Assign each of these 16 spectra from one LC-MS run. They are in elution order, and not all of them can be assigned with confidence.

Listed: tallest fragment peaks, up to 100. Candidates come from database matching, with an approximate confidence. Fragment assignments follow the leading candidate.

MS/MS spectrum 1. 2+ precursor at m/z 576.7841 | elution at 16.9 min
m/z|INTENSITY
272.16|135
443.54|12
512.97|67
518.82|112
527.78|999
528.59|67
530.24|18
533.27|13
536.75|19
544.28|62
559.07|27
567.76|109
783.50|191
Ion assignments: parent-98^2 (527.78), b(7)-98 (783.50), y(2) (272.16), parent-18^2 (567.76), b(4) (530.24)
Interpretation: [TMT6plex]-AAASPSS[Phospho]PR
Confidence: more likely than not
Lower-ranked matches: [TMT6plex]-AAASPS[Phospho]SPR, less likely
From protein: Kinase non-catalytic C-lobe domain-containing protein 1 (Kndc1, Q0KK55) | Precursor neutral mass: 1151.554 Da

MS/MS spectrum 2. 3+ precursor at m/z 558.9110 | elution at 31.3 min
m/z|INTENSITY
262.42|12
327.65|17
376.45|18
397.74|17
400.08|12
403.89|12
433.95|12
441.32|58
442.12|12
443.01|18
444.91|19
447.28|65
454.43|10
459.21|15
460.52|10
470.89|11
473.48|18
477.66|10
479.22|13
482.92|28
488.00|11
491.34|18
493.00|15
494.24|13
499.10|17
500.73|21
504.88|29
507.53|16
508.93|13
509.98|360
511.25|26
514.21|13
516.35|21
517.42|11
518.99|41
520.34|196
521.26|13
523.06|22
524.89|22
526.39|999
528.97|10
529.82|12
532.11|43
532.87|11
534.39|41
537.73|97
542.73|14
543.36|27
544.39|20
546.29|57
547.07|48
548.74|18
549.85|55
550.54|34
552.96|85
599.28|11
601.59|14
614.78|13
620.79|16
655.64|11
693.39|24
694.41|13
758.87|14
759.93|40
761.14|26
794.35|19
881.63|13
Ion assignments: parent-98^3 (526.39), parent-18^3 (552.96), y(4) (447.28), b(5)^2 (441.32), y(5) (546.29), y(6) (693.39), b(7)-98^2 (516.35), y(6) 13C (694.41)
Interpretation: [TMT6plex]-SHS[Phospho]METM[Oxidation]VGSQR
Confidence: about even
Lower-ranked matches: [TMT6plex]-S[Phospho]HSMETM[Oxidation]VGSQR, about even
From protein: Rap1 GTPase-activating protein 2 (Rap1gap2, Q5SVL6) | Precursor neutral mass: 1673.711 Da

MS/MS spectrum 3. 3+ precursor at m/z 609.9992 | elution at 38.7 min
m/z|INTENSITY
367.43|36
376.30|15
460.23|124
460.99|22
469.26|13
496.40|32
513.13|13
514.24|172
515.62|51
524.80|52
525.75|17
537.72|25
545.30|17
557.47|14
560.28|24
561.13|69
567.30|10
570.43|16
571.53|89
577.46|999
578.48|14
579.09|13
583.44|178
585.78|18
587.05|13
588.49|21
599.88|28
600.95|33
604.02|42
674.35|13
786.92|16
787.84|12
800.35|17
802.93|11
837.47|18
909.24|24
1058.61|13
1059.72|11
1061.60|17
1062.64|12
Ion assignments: parent-98^3 (577.46), b(4)-98 (514.24), y(4)^2 (460.23), y(5)^2 (524.80), parent-18^3 (604.02), y(2)^2 (367.43), y(7)-18^2 (599.88), b(7) (909.24), y(6)^2 (560.28)
Interpretation: [TMT6plex]-GASS[Phospho]PAEGEK[TMT6plex]K[TMT6plex]
Confidence: highly likely
Lower-ranked matches: [TMT6plex]-GAS[Phospho]SPAEGEK[TMT6plex]K[TMT6plex], less likely
Share of listed intensity explained: 64% | Cleavages seen: 4 of 10 | From protein: Potassium voltage-gated channel subfamily KQT member 3 (Kcnq3, Q8K3F6) | Precursor neutral mass: 1826.976 Da | Stretches of unproven order: G1-P5, G8-E9

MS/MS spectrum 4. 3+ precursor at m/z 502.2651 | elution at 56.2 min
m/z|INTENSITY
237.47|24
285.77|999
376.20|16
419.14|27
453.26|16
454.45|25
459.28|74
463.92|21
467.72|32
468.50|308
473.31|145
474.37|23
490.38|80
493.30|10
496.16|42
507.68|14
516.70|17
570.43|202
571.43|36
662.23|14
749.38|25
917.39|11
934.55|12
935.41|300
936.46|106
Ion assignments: y(3)^2 (285.77), b(7)^2 (468.50), b(7) (935.41), y(3) (570.43), y(2) (473.31), b(7) 13C (936.46), b(7)-18^2 (459.28), y(3) 13C (571.43), b(8)-98^2 (467.72), b(7)-98^2 (419.14), b(5) (749.38), y(2) 13C (474.37), b(8)-98 (934.55)
Interpretation: [TMT6plex]-T[Phospho]PPGSGEPPK[TMT6plex]
Confidence: highly likely
Lower-ranked matches: [TMT6plex]-TPPGS[Phospho]GEPPK[TMT6plex], less likely
Share of listed intensity explained: 89% | Cleavages seen: 3 of 9 | From protein: Microtubule-associated protein tau (Mapt, P10637) | Precursor neutral mass: 1503.773 Da | Stretches of unproven order: T1-S5, G6-E7, P9-K10

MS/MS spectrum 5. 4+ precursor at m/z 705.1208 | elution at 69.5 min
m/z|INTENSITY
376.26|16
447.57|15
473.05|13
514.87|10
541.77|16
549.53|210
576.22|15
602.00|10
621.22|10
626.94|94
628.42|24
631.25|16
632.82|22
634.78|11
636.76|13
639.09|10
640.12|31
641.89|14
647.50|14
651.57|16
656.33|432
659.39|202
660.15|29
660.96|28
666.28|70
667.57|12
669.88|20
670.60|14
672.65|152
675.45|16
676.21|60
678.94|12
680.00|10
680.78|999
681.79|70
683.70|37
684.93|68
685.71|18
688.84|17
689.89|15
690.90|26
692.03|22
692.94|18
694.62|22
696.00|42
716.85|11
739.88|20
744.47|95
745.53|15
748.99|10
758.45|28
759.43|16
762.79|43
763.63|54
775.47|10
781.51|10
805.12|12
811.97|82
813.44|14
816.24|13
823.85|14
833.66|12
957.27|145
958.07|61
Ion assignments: parent-98^4 (680.78), b(7)-98^2 (549.53), b(13)-98^3 (659.39), y(5) (744.47), y(11)^2 (811.97), b(10)-98^2 (690.90), y(5) 13C (745.53)
Interpretation: [TMT6plex]-SPGEAK[TMT6plex]S[Phospho]PGEAK[TMT6plex]S[Phospho]PAEAK[TMT6plex]
Confidence: more likely than not
Lower-ranked matches: [TMT6plex]-S[Phospho]PGEAK[TMT6plex]SPGEAK[TMT6plex]S[Phospho]PAEAK[TMT6plex], less likely
From protein: Neurofilament heavy polypeptide (Nefh, P19246) | Precursor neutral mass: 2816.454 Da

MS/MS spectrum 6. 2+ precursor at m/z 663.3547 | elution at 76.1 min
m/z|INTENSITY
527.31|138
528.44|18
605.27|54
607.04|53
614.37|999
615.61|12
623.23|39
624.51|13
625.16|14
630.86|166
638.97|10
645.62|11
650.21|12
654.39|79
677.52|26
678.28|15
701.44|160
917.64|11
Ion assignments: parent-98^2 (614.37), b(5)-98 (701.44), y(5) (527.31), parent-18^2 (654.39), y(5) 13C (528.44)
Interpretation: [TMT6plex]-TTSIS[Phospho]PALAR
Confidence: about even
Precursor neutral mass: 1324.695 Da

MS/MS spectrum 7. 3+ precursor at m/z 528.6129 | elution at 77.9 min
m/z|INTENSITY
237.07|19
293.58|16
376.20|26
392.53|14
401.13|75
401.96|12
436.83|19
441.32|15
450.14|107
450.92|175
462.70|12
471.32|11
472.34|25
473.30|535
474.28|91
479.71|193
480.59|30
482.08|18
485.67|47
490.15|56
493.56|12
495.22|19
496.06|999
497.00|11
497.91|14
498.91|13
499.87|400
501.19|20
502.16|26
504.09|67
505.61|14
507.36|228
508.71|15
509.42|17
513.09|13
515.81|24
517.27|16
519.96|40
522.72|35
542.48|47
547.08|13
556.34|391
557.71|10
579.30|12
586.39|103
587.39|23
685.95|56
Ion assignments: parent-98^3 (496.06), y(2) (473.30), b(6)^2 (499.87), b(7)^2 (556.34), b(7)-98^2 (507.36), b(6)-98^2 (450.92), b(5)^2 (450.14), y(3) (586.39), y(2) 13C (474.28), parent-18^3 (522.72), y(1) (376.20), y(3) 13C (587.39)
Interpretation: [TMT6plex]-SYS[Phospho]HDVLPK[TMT6plex]
Confidence: about even
Lower-ranked matches: [TMT6plex]-S[Phospho]YSHDVLPK[TMT6plex], about even; [TMT6plex]-SY[Phospho]SHDVLPK[TMT6plex], less likely
From protein: GRB2-associated-binding protein 1 (Gab1, Q9QYY0) | Precursor neutral mass: 1582.817 Da

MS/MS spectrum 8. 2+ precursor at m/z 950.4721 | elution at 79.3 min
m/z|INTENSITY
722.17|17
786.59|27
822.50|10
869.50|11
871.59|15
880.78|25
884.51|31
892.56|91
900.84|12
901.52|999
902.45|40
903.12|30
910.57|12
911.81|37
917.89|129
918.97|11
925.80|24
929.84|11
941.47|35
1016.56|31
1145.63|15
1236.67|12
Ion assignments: parent-18^2 (941.47), b(7) (1016.56), y(7)-98 (786.59), b(8) (1145.63)
Interpretation: [TMT6plex]-EIQSITDESRGS[Phospho]IR
Confidence: about even
Lower-ranked matches: [TMT6plex]-EIQSITDES[Phospho]RGSIR, about even
From protein: Solute carrier family 12 member 5 (Slc12a5, Q91V14) | Precursor neutral mass: 1898.930 Da

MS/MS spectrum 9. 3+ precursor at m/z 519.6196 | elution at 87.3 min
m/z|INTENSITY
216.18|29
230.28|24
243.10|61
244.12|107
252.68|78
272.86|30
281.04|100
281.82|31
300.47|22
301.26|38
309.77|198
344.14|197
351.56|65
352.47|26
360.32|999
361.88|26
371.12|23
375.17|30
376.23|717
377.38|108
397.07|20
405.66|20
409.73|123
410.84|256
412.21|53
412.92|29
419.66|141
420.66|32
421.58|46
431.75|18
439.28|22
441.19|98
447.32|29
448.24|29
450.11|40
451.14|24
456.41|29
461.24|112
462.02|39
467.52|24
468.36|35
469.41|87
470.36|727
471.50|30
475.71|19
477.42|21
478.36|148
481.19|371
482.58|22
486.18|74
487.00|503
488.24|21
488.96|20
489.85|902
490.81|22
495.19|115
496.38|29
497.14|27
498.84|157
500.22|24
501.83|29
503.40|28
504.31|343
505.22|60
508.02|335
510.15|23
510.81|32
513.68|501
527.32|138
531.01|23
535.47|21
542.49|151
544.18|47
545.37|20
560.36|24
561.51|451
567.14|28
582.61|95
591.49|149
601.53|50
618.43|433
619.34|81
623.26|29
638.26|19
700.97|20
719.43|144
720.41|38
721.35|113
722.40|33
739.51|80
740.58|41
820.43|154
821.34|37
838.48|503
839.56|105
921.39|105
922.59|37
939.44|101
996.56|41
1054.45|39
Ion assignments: y(5)^2 (360.32), b(8)-18^2 (489.85), b(7)^2 (470.36), y(1) (376.23), parent-98^3 (487.00), b(6) (838.48), parent-18^3 (513.68), y(3) (561.51), y(4) (618.43), y(2) (504.31), b(6)-18^2 (410.84), y(4)^2 (309.77), b(8)^2 (498.84), b(6)-18 (820.43), b(10)-98^2 (542.49), b(10)^2 (591.49), b(9)-98^2 (478.36), y(5) (719.43), b(6)^2 (419.66), b(9)^2 (527.32), y(6)^2 (409.73), b(5)-18 (721.35), b(7)-18^2 (461.24), y(1) 13C (377.38), b(6) 13C (839.56), b(7) (939.44), b(3)-98 (469.41), y(4) 13C (619.34), b(5) (739.51), y(2) 13C (505.22), b(5) 13C (740.58), b(8) (996.56), y(5) 13C (720.41), b(6)-18 13C (821.34), b(5)-18 13C (722.40), b(4) (638.26)
Interpretation: [TMT6plex]-GLS[Phospho]ATVTGGQK[TMT6plex]
Confidence: highly likely
Share of listed intensity explained: 73% | Cleavages seen: 7 of 10 | From protein: Myelin proteolipid protein (Plp1, P60202) | Precursor neutral mass: 1555.837 Da | Stretches of unproven order: G1-A4

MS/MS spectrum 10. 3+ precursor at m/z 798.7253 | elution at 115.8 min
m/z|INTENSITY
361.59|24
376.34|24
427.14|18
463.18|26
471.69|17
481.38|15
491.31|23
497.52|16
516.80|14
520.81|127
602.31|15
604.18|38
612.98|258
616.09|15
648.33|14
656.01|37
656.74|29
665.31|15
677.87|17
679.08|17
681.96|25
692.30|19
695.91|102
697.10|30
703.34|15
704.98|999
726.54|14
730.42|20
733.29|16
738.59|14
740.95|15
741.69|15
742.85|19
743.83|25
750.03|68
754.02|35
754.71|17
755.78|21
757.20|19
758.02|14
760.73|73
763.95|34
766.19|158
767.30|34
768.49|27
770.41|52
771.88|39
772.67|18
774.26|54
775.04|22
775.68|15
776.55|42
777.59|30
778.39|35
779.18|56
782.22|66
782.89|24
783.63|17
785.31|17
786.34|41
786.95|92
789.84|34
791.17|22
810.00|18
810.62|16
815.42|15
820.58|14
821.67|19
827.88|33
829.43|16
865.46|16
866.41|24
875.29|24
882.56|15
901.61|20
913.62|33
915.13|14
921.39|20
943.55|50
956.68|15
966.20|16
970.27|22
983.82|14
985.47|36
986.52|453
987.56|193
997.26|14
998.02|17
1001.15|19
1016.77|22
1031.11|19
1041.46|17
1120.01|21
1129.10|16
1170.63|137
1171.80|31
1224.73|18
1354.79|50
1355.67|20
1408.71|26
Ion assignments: y(11)^2 (704.98), b(8) (986.52), y(9)^2 (612.98), b(8) 13C (987.56), parent-98^3 (766.19), b(10) (1170.63), y(7)^2 (520.81), y(11)-18^2 (695.91), b(12) (1354.79), y(6) (943.55), y(11)-98^2 (656.01), b(10) 13C (1171.80), y(11) (1408.71), y(1) (376.34), b(12) 13C (1355.67)
Interpretation: [TMT6plex]-MGPSSSPIPSPSPS[Phospho]PTDSK[TMT6plex]
Confidence: highly likely
Share of listed intensity explained: 56% | Cleavages seen: 5 of 18 | From protein: Protein kinase C gamma type (Prkcg, P63318) | Precursor neutral mass: 2393.154 Da | Stretches of unproven order: M1-I8, P9-S10, P11-S12, S14-S18

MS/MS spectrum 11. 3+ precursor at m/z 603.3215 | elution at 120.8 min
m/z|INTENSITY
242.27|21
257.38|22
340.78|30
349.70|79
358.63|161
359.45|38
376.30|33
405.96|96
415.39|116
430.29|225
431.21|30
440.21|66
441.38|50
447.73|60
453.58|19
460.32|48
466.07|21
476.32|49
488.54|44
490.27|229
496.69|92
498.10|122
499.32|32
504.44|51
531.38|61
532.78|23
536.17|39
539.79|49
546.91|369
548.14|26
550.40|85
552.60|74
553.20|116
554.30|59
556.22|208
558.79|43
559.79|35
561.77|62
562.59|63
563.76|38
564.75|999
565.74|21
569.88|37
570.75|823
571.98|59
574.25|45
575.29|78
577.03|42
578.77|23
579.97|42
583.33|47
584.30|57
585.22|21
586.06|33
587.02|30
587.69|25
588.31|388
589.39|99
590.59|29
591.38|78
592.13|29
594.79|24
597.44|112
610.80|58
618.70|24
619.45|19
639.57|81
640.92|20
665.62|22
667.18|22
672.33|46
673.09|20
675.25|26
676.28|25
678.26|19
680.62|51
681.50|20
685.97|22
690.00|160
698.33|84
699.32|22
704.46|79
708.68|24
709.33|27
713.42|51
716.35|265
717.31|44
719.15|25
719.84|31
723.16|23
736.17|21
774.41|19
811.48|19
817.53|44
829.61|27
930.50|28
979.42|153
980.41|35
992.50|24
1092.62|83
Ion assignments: parent-98^3 (570.75), y(6) (588.31), b(8)^2 (546.91), y(7) (716.35), b(7)^2 or y(10)-18^2 (490.27), y(4) (430.29), y(7)^2 (358.63), b(11)^2 (690.00), b(7) (979.42), b(8)-98^2 (498.10), y(8)^2 (415.39), parent-18^3 (597.44), y(6) 13C (589.39), y(7)-18 (698.33), b(8) (1092.62), b(10)^2 (639.57), y(5) (531.38), b(5)-98 (713.42), y(7) 13C (717.31), b(7) 13C (980.41), y(4) 13C (431.21)
Interpretation: [TMT6plex]-LLSTS[Phospho]PALQGTPASR
Confidence: more likely than not
Lower-ranked matches: [TMT6plex]-LLST[Phospho]SPALQGTPASR, less likely; [TMT6plex]-LLS[Phospho]TSPALQGTPASR, less likely
From protein: Neurochondrin (Ncdn, Q9Z0E0) | Precursor neutral mass: 1806.943 Da

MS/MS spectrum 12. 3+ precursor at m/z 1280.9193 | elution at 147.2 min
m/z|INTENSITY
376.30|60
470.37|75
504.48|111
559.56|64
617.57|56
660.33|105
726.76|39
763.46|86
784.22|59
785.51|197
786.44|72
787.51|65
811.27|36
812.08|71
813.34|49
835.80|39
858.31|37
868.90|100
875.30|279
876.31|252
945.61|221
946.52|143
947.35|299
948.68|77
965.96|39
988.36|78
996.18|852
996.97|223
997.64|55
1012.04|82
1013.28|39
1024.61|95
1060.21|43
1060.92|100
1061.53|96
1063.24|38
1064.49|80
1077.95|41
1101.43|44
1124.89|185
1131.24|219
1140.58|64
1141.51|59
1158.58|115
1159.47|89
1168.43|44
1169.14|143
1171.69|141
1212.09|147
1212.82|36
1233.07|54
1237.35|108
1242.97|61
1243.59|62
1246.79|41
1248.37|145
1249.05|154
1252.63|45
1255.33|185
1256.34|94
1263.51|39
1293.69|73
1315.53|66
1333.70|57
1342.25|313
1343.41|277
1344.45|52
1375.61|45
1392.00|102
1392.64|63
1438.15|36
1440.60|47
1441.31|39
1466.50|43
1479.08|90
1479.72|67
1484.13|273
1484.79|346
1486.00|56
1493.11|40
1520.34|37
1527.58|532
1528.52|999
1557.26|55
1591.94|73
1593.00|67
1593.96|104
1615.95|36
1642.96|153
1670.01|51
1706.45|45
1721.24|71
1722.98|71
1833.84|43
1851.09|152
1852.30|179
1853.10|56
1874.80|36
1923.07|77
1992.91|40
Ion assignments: b(34)^2 or b(35)-98^2 (1528.52), y(20)^2 (996.18), y(32)^2 (1527.58), y(28)^2 (1342.25), y(20)-98^2 or y(19)^2 (947.35), b(9) (875.30), y(31)^2 (1484.13), y(7) (945.61), y(6) (785.51), y(23)^2 (1124.89), y(26)^2 (1255.33), parent-98^3 (1248.37), y(7) 13C (946.52), b(12) (1158.58), y(3) (504.48), b(7) (660.33), b(17) (1593.96), y(29)^2 (1392.00), y(21)^2 (1060.92), b(12) 13C (1159.47), y(6) 13C (786.44), y(16)^2 (812.08), b(34)-98^2 (1479.72), b(14)-17 (1315.53), b(12)-18 (1140.58), b(29)-18^2 (1243.59), y(1) (376.30), y(4) (617.57), b(31)-18^2 (1375.61), b(29)^2 (1252.63), y(24)^2 (1168.43), b(20)-17 (1833.84), b(9)-17 (858.31)
Interpretation: [Acetyl]-AESSAATQSPSVSSSSSGAEPSALGGGGGS[Phospho]PGAC[Carbamidomethyl]PALGAK[TMT6plex]
Confidence: highly likely
Lower-ranked matches: [Acetyl]-AESSAATQSPSVSSSSSGAEPS[Phospho]ALGGGGGSPGAC[Carbamidomethyl]PALGAK[TMT6plex], less likely
Share of listed intensity explained: 52% | Cleavages seen: 17 of 39 | From protein: Reticulon-3 (Rtn3, Q9ES97) | Precursor neutral mass: 3839.736 Da | Stretches of unproven order: A1-T7, P10-S11, G18-A19, P21-L24, S30-A33, P35-A36, G38-A39

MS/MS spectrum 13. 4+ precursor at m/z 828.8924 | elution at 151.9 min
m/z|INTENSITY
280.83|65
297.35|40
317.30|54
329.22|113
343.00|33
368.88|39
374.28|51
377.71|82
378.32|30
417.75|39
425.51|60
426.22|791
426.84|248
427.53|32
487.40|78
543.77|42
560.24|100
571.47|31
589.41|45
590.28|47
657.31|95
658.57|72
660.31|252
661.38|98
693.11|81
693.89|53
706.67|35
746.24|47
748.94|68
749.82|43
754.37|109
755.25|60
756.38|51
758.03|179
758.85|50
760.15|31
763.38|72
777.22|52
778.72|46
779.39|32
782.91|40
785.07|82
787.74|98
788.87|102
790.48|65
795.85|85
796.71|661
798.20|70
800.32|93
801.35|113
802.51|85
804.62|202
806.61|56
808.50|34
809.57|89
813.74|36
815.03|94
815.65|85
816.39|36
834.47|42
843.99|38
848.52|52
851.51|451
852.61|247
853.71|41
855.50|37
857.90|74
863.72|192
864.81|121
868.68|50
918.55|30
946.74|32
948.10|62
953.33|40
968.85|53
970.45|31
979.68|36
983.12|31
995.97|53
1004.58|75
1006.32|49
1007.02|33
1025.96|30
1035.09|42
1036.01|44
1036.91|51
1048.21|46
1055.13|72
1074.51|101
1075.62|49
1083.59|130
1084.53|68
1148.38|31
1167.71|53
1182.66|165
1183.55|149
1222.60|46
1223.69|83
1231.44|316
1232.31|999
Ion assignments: y(6)^2 (426.22), y(6) (851.51), b(19)^2 (1231.44), y(6) 13C (852.61), parent-98^4 (804.62), b(19)-98^2 (1182.66), b(16)^2 (1083.59), y(4)^2 (329.22), y(5) (754.37), b(16)-18^2 (1074.51), y(3) (560.24), y(4) (657.31), y(13)^2 (815.65), b(11)^2 (785.07), y(5)^2 (377.71), b(13)-98^2 (857.90), y(5) 13C (755.25)
Interpretation: [TMT6plex]-FPVREDLSDVT[Phospho]DEDT[Phospho]GPAQPPPPSK[TMT6plex]
Confidence: about even
Lower-ranked matches: [TMT6plex]-FPVREDLS[Phospho]DVTDEDT[Phospho]GPAQPPPPSK[TMT6plex], less likely; [TMT6plex]-FPVREDLS[Phospho]DVT[Phospho]DEDTGPAQPPPPSK[TMT6plex], less likely
From protein: Rab-like protein 6 (Rabl6, Q5U3K5) | Precursor neutral mass: 3311.540 Da

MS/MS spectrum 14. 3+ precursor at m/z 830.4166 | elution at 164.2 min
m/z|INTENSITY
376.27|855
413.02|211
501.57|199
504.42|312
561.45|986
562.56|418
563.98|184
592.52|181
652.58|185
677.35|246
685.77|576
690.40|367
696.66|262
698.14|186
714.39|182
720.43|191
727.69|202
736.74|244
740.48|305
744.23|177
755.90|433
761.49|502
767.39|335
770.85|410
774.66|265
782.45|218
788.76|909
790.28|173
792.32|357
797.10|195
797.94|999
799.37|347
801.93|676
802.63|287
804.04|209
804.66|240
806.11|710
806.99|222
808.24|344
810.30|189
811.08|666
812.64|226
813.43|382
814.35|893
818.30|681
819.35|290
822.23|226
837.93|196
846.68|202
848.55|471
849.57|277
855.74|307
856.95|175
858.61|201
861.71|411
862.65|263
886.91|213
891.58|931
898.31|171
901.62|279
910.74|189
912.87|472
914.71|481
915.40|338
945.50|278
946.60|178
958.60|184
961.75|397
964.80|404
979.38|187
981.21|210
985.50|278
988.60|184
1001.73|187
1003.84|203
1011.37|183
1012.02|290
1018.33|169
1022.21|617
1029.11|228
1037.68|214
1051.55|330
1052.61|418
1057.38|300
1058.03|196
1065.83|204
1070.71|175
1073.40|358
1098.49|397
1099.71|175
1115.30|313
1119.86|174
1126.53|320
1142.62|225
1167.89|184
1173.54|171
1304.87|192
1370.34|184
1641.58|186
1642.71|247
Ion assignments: parent-98^3 (797.94), y(4) (561.45), b(16)-18^2 (891.58), y(15)^2 (788.76), y(1) (376.27), b(19)^2 (1022.21), b(11)^2 (685.77), y(6) (761.49), y(7) (848.55), b(13)-18^2 (755.90), y(4) 13C (562.56), y(8) (961.75), b(8) (1098.49), y(5) (690.40), y(3) (504.42), b(20)^2 (1057.38), b(7) (985.50), y(7) 13C (849.57), y(13)^2 (696.66), b(12)^2 (736.74), b(14)-18^2 (812.64), y(12) (1304.87), b(4) (714.39), y(10) (1119.86)
Interpretation: [TMT6plex]-GS[Phospho]MESLALSNATGLSAEGGAK[TMT6plex]
Confidence: more likely than not
Lower-ranked matches: [TMT6plex]-GSMES[Phospho]LALSNATGLSAEGGAK[TMT6plex], less likely
From protein: Prickle-like protein 2 (Prickle2, Q80Y24) | Precursor neutral mass: 2488.228 Da

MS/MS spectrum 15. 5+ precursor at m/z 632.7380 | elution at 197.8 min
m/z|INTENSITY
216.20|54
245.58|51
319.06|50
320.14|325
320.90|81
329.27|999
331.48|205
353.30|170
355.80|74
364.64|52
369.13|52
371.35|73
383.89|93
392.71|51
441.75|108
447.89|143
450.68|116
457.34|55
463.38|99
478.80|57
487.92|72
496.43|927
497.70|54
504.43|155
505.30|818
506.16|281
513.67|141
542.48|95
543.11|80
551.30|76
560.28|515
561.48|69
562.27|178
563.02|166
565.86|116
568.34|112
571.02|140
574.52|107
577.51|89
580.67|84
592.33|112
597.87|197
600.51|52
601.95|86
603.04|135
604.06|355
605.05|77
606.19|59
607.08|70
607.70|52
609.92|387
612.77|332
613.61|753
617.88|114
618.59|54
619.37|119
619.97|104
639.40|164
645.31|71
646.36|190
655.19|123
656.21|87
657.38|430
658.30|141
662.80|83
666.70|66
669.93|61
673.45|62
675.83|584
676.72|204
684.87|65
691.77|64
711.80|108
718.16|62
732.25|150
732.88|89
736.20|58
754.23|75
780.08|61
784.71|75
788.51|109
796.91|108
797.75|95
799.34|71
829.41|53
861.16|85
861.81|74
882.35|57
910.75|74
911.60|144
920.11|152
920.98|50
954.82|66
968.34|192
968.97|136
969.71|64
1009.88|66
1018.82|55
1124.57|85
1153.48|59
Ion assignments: b(1) (329.27), y(8)^2 (505.30), parent-98^5 (613.61), b(10)^2 (675.83), y(3) (560.28), y(4) (657.38), b(15)^2 (968.34), y(4)-18 (639.40), y(4) 13C (658.30), b(12)^2 (796.91), y(2) (463.38), b(18)^2 (1124.57), y(6) (799.34), b(6) (882.35)
Interpretation: [TMT6plex]-VASS[Phospho]VEQLNIIEDEVSQPLAAPPSK[TMT6plex]
Confidence: about even
Lower-ranked matches: [TMT6plex]-VAS[Phospho]SVEQLNIIEDEVSQPLAAPPSK[TMT6plex], about even
From protein: Membrane-associated phosphatidylinositol transfer protein 2 (Pitpnm2, Q6ZPQ6) | Precursor neutral mass: 3158.654 Da

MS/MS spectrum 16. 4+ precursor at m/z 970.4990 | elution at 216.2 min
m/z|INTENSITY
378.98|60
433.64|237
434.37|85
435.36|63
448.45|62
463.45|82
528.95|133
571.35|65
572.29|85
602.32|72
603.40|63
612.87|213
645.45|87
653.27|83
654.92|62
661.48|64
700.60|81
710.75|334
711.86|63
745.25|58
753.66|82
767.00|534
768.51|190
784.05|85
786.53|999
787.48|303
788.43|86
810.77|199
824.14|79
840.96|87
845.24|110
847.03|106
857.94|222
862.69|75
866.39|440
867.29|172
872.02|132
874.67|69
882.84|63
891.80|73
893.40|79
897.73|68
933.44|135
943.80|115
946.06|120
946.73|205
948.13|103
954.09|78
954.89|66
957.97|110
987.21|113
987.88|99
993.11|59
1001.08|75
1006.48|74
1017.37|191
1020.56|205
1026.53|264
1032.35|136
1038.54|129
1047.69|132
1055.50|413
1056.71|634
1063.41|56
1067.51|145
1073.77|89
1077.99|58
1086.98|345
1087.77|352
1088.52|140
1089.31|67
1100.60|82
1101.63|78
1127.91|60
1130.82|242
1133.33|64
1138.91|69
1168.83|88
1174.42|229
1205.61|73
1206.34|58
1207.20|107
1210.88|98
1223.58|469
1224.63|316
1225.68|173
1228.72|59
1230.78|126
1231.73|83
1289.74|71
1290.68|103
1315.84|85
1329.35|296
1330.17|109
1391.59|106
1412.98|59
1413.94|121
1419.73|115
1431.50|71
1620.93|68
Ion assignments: y(5) (786.53), b(10) (1223.58), b(8) (1055.50), b(10) 13C (1224.63), y(5) 13C (787.48), y(18)^2 (1130.82), y(19)^2 (1174.42), y(7) (1020.56), y(5)-18 (768.51), y(6) (933.44), y(20)^2 (1230.78), parent-98^4 (946.06), b(12) (1419.73), y(15)^2 (948.13), b(20)-98^2 (1100.60), b(16)-98^2 (893.40), b(10)-18 (1205.61), y(3) (602.32), b(3) (571.35), y(24)^2 (1412.98)
Interpretation: [TMT6plex]-ILDPNSGEPAPVLSS[Phospho]PTPTDLSTFLSFPSPEK[TMT6plex]
Confidence: about even
Lower-ranked matches: [TMT6plex]-ILDPNSGEPAPVLSSPT[Phospho]PTDLSTFLSFPSPEK[TMT6plex], less likely; [TMT6plex]-ILDPNSGEPAPVLS[Phospho]SPTPTDLSTFLSFPSPEK[TMT6plex], less likely
From protein: Ran GTPase-activating protein 1 (Rangap1, P46061) | Precursor neutral mass: 3877.967 Da

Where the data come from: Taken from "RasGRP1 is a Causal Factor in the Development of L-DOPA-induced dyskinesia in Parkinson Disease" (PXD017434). This one is from Mus musculus. Striatum lysed in RIPA, acetone precipitated, reduced/alkylated, trypsin digested, TMT labelled and pooled; phosphopeptides enriched with Fe-NTA; nanoLC on PepMap C18 (240 min gradient), Orbitrap Fusion SPS-MS3. Recorded for this sample: material: striatum; treatment: L-DOPA; extract: phosphopeptide enrichment (Fe-NTA). Proteins were subjected to digestion with trypsin. The peptide ions were fragmented by CID; the mass spectrometer was Orbitrap Fusion. Fragment m/z values are accurate only to about 0.5.